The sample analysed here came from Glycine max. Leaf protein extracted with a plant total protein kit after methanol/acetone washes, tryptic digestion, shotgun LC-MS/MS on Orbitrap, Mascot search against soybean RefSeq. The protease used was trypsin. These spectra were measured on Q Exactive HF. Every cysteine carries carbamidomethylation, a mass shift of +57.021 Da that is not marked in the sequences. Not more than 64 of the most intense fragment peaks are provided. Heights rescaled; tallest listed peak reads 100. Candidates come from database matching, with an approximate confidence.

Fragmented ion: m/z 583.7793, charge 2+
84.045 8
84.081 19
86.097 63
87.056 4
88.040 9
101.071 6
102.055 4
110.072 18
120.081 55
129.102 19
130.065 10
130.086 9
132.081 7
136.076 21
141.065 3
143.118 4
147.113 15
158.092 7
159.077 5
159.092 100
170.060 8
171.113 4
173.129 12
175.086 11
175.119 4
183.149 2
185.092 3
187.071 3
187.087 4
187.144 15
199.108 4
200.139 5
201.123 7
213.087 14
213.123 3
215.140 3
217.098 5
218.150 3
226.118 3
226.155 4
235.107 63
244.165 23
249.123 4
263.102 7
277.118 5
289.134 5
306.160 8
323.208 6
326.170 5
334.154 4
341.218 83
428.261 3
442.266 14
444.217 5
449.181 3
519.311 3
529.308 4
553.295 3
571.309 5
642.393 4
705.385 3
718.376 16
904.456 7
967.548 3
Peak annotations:
* 147.113 = y1 +K
* 244.165 = y2 +P
* 341.218 = y3 +P
* 442.266 = y4 +T
* 571.309 = y5 +E
* 718.376 = y6 +F
* 904.456 = y7 +W
* 263.102 = b2 +DF
* 449.181 = b3 +W
* 129.102 = y1-18
* 130.086 = y1-17
* 226.155 = y2-18
* 323.208 = y3-18
* 213.123 = y4-17^2+
* 553.295 = y5-18
* 444.217 = y7-17^2+
* 88.040 = a1
* 235.107 = a2
* 171.113 = TP-28 internal
* 199.108 = TP internal
* 249.123 = FE-28 internal
* 277.118 = FE internal
* 306.160 = FW-28 internal
* 334.154 = FW internal
* 84.045 = E-18 immonium
* 84.081 = K-17 immonium
* 102.055 = E immonium
* 120.081 = F immonium
* 159.092 = W immonium
Top candidate: DFWFETPPK
Estimated probability: 99%
Other contenders: none
PTMs: none
Formula: C58H75N11O15
Error: -0.3 ppm
Explained intensity: 64%
From protein: Purple acid phosphatase (PAP25, I1LZT0)
Location: 146-154